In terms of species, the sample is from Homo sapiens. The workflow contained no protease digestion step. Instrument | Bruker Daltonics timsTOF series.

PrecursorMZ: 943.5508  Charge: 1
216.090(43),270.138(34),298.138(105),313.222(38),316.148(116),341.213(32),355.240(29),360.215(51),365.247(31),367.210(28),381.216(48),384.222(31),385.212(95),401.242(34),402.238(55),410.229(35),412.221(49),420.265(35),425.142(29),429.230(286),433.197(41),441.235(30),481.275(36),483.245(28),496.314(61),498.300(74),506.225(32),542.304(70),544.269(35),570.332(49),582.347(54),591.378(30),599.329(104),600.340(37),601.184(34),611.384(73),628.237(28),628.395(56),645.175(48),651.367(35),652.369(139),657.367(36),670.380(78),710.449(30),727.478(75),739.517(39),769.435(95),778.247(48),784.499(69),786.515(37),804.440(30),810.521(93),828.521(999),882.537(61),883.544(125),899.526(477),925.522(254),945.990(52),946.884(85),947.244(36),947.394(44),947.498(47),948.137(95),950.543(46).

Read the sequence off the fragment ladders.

At charge 1+, a precursor m/z of 943.5508 gives a neutral mass of 942.544 Da.

y ladder (C-terminus first), start = water + proton (19.018):
y? 402.238: +383.220 = a stretch of undetermined residues
y? 628.395: +226.157 = possibly L/I + L/I
y? 727.478: +99.083 = V
y? 828.521: +101.043 = T
Step from the last y ion to MH+: 115.03 = D

Stepping through the b ions from the N-terminus, beginning from a proton (1.007):
b? 316.148: +315.141 = maybe E + W; order not shown
b? 429.230: +113.082 = L/I
b? 542.304: +113.074 = L/I
b? 599.329: +57.025 = G
b? 670.380: +71.051 = A
b? 769.435: +99.055 = V
Last b -> MH+ - H2O (whole peptide): 156.11 = R

The matched peptide reads DTVLIGAVR and has a calculated mass of 942.550 Da. The masses do not tell L from I, so that choice is not read from the ladders.

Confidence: confident, 99%
Peak labels: b3 at 316.148; internal-IGAV at 341.213; y4-NH3 at 385.212; y4 at 402.238; b4 at 429.230; y5-NH3 at 498.300; b5 at 542.304; b6 at 599.329; b6 isotope at 600.340; y6-NH3 at 611.384; y6 at 628.395; b7-H2O at 652.369; b7 at 670.380; y7-NH3 at 710.449; y7 at 727.478; b8 at 769.435; y8-H2O at 810.521; y8 at 828.521; p-H2O at 925.522